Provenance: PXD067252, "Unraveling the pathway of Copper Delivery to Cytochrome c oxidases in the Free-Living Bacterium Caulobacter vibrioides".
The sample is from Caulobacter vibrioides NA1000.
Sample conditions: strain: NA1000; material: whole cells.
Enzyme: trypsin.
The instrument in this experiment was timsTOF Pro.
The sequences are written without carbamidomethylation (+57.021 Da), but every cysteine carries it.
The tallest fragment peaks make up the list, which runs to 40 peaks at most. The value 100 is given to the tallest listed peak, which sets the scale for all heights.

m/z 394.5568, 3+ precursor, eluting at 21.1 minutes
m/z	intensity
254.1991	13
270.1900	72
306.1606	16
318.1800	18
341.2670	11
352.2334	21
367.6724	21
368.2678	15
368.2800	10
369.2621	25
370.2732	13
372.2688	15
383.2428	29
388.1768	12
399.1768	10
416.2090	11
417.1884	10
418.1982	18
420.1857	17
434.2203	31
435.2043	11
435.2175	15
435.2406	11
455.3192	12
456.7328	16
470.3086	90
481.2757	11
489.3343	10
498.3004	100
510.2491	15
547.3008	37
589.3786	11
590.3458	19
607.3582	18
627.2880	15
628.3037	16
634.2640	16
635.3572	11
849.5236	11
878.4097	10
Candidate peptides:
1. RLVEHLQMR, 0.99
Molecular formula: C50H88N18O13S; Mass error: -1.1 ppm; Matched intensity: 57%; Cleavages seen: 6 of 8; Species: Caulobacter vibrioides; Order not shown by the fragments: R1-L2, M8-R9
Matched peaks:
| m/z | ion |
|---|---|
| 306.1606 | y2 |
| 434.2203 | y3 |
| 547.3008 | y4 |
| 456.7328 | y7++ |
| 270.1900 | b2 |
| 369.2621 | b3 |
| 498.3004 | b4 |
| 635.3572 | b5 |
| 318.1800 | b5++ |
| 417.1884 | y3-NH3 |
| 352.2334 | b3-NH3 |
| 481.2757 | b4-NH3 |
| 341.2670 | a3 |
| 470.3086 | a4 |
| 510.2491 | int(HLQM) |